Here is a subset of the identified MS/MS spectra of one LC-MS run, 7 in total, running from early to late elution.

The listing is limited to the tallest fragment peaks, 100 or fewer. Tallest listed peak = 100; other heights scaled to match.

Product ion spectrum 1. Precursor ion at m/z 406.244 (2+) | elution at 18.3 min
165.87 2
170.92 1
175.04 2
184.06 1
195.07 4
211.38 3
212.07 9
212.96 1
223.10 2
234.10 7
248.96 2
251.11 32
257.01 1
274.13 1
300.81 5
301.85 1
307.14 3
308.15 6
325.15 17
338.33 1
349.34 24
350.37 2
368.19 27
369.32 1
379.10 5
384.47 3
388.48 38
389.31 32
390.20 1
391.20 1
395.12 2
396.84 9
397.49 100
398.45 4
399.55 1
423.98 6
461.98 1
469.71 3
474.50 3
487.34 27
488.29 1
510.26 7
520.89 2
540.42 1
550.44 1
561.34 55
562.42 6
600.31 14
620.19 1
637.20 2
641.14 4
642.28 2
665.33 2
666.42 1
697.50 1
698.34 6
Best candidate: NPLVNVR
Probability: 99%
Elemental formula: C35H62N12O10; Calculated monoisotopic mass: 810.4712 Da
Annotation:
ion	m/z
precursor-18^2	397.49
y3	388.48
y4	487.34
y6^2	349.34
b3	325.15
y5	600.31
b2	212.07
a5	510.26
b3-17	308.15
y5^2	300.81
b2-17	195.07
b3-18	307.14
b6	637.20
y4 M+1	488.29

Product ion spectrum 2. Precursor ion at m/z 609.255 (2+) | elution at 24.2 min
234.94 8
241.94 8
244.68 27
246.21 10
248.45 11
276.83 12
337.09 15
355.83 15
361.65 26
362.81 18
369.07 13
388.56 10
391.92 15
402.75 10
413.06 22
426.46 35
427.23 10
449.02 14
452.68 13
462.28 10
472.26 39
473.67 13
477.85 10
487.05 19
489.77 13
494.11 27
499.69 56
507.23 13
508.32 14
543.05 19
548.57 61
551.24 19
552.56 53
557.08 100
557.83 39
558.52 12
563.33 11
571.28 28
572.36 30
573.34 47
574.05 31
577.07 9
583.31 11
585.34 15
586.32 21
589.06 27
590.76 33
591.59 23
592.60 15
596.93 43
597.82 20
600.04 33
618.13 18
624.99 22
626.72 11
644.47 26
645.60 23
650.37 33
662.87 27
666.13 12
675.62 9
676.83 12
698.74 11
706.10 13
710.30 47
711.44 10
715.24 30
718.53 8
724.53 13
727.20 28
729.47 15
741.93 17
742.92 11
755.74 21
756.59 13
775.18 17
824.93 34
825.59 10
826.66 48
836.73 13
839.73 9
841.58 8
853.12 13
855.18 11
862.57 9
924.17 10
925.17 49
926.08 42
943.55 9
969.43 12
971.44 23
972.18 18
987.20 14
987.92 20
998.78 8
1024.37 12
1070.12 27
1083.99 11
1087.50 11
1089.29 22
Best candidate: MVC[+57.0215]EFGMSEK
Probability: 90%
Elemental formula: C50H80N12O17S3; Calculated monoisotopic mass: 1216.4927 Da
Annotation:
ion	m/z
precursor-18^2	600.04
y5	551.24
y8	987.20
b7	855.18

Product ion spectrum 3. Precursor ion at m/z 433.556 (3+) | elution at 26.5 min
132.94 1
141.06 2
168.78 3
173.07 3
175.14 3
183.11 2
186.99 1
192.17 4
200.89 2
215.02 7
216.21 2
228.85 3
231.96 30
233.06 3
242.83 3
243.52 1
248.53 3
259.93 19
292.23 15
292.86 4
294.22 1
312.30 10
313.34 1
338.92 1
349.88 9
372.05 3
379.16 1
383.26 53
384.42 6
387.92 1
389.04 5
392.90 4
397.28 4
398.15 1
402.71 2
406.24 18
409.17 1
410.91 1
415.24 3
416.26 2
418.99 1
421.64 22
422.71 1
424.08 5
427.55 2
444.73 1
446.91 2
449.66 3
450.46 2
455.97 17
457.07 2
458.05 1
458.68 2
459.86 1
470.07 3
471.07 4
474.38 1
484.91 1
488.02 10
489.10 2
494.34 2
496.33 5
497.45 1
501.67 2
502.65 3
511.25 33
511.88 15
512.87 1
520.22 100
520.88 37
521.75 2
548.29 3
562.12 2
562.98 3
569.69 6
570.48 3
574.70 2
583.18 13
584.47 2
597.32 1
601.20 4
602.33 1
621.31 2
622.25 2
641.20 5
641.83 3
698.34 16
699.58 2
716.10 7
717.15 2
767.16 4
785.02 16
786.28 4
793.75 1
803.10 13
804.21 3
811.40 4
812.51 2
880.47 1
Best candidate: C[+57.0215]VEVLDSIAHR
Probability: 99%
Elemental formula: C54H91N17O18S; Calculated monoisotopic mass: 1297.6449 Da
Annotation:
ion	m/z
y9^2	520.22
y3	383.26
y9-18^2	511.25
a2	231.96
b2	259.93
y7^2	406.24
y8^2	455.97
y6	698.34
y5^2 or b5-18^2	292.23
y5	583.18
b7	803.10
b4	488.02
y2	312.30
y6^2 or b6-18^2	349.88
b6	716.10
y10^2	569.69
y3 M+1	384.42
b3	389.04
b5	601.20
y7	811.40
b4-18	470.07
b7 M+1	804.21
b6 M+1	717.15
b4 M+1	489.10
y7 M+1	812.51
b5 M+1	602.33

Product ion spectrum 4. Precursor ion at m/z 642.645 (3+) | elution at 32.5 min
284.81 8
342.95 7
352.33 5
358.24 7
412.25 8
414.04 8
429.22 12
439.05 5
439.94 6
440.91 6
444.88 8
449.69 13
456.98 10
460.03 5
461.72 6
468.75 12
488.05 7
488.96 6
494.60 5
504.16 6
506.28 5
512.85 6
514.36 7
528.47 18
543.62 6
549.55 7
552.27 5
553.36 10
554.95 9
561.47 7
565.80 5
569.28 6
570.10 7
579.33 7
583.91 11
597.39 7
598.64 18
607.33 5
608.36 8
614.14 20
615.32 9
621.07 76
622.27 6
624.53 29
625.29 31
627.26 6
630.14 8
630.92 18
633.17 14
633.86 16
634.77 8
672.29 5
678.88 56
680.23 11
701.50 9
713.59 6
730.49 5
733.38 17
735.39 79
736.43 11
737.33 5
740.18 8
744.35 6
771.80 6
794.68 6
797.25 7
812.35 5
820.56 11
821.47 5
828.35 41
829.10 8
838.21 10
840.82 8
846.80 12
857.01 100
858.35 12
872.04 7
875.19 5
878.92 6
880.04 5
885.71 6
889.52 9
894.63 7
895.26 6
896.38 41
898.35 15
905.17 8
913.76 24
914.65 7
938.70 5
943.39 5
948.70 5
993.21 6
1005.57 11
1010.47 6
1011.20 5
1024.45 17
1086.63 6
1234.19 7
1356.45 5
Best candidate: VNGWIEESLPVHC[+57.0215]TER
Probability: 99%
Elemental formula: C83H128N24O27S; Calculated monoisotopic mass: 1924.9101 Da
Annotation:
ion	m/z
y14^2	857.01
y12^2	735.39
y11^2	678.88
b7 or y13^2	828.35
y15^2	913.76
y10^2	614.14
y7	898.35
a4	429.22
b5-17	553.36
y15-18^2	905.17
b5-18	552.27

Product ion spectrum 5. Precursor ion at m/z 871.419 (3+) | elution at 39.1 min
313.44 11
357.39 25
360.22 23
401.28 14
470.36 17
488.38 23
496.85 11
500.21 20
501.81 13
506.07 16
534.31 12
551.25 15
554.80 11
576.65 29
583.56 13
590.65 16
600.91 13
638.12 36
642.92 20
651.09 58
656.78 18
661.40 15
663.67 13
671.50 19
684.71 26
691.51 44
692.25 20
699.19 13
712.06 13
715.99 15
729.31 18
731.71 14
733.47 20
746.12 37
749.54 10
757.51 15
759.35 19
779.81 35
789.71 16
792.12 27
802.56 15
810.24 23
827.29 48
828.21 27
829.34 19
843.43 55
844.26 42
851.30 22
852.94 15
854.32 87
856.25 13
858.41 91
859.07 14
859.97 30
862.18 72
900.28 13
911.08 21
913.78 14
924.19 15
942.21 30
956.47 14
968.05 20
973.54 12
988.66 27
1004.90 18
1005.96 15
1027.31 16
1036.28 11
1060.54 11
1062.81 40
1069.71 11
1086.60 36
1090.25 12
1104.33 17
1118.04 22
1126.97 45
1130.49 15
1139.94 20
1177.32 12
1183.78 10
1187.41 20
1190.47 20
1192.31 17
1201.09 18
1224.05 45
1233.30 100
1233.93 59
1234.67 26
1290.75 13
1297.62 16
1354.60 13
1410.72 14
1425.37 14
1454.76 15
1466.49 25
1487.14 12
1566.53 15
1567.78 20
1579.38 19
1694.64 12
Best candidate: DLETADKYMTWATQNDQLQNVK
Probability: 99%
Elemental formula: C112H174N30O40S; Calculated monoisotopic mass: 2611.2224 Da
Annotation:
ion	m/z
b21^2	1233.30
b19^2	1126.97
b18^2	1062.81
y9	1086.60
y4	488.38
y3	360.22
y10	1187.41
y6	729.31
y4-18	470.36
b11	1354.60
b9^2	534.31

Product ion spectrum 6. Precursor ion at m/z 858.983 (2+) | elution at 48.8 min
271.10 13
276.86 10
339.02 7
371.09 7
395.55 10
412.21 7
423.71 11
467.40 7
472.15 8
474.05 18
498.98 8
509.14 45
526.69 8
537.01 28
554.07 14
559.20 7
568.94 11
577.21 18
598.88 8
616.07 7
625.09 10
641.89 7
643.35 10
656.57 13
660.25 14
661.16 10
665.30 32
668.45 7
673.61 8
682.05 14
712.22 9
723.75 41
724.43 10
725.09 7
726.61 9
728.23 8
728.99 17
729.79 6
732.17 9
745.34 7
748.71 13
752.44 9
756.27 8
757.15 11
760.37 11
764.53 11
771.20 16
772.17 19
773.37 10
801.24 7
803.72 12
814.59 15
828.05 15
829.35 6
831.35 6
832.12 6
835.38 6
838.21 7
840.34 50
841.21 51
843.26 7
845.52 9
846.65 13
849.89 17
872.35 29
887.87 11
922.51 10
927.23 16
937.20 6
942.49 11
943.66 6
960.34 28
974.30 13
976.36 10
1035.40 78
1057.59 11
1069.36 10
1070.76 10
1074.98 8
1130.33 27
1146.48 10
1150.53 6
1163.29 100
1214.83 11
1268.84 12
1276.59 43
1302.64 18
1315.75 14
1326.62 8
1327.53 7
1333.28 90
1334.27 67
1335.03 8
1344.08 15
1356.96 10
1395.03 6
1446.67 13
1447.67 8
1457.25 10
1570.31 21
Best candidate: GNVIGIQYDGLDVLLK
Probability: 99%
Elemental formula: C78H129N19O24; Calculated monoisotopic mass: 1715.9458 Da
Annotation:
ion	m/z
y10	1163.29
y9	1035.40
y9-18^2	509.14
y11	1276.59
y13^2	723.75
b7-17	665.30
y8	872.35
b9	960.34
b11	1130.33
precursor-18^2	849.89
b6	554.07
b3	271.10
y13	1446.67
y10-17	1146.48
y13 M+1	1447.67
y4	472.15
b13-18	1326.62

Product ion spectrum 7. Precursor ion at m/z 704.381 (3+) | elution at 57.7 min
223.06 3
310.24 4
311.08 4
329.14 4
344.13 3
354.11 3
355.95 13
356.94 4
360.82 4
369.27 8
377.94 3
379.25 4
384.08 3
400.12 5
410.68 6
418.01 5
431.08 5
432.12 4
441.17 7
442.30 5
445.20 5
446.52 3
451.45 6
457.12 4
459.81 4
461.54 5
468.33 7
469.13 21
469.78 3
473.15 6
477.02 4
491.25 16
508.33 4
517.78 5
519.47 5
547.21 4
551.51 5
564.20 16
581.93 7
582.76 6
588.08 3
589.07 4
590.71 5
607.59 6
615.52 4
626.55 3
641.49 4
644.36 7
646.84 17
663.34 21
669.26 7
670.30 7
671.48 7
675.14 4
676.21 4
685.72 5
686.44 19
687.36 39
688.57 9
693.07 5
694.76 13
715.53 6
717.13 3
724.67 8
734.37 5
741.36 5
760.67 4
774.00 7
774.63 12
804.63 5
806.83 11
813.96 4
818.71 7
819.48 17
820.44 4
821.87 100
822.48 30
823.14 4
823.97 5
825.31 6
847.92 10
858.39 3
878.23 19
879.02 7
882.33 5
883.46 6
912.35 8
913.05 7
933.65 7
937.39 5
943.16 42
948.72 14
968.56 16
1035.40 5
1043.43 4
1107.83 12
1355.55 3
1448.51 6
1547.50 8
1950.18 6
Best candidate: LLEIPPAMNALEGVVM[+15.9949]ELR
Probability: 99%
Elemental formula: C93H159N23O28S2; Calculated monoisotopic mass: 2110.1166 Da
Annotation:
ion	m/z
y15^2	821.87
y17^2	943.16
y5 or b6	663.34
b4	469.13
y16^2	878.23
b12^2	646.84
y7	819.48
y4	564.20
b3	355.95
b15^2	774.63
b16^2	847.92
b7	734.37
y3-17	400.12
y7 M+1	820.44
b3 M+1	356.94
y4-17	547.21

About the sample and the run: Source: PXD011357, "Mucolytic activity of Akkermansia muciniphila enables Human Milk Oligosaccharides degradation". In terms of species, the sample is from Akkermansia muciniphila ATCC BAA-835. The study asks whether Akkermansia muciniphila can grow on human milk and degrade human milk oligosaccharides using its mucin-degrading enzymes. Label-free proteomics compared cells grown in basal medium with purified mucin (15 h) against cells grown with 10% human milk (48 h), with 4 biological replicates each and each gel lane cut into three slices. Cell pellets lysed in SDS/DTT buffer by sonication; 40 µg protein run on a Bis-Tris gel, each lane cut into 3 slices, in-gel trypsin digestion; nLC-MS/MS on LTQ-Orbitrap XL, MaxQuant label-free quantification. Experimental condition: strain: Muc T (ATCC BAA-835); material: cells; genotype: wild type; medium: basal medium with 0.5% purified mucin; time: 15 h. Digestion: trypsin. Fragmented using CID. Expect fragment mass errors of up to 0.5 m/z.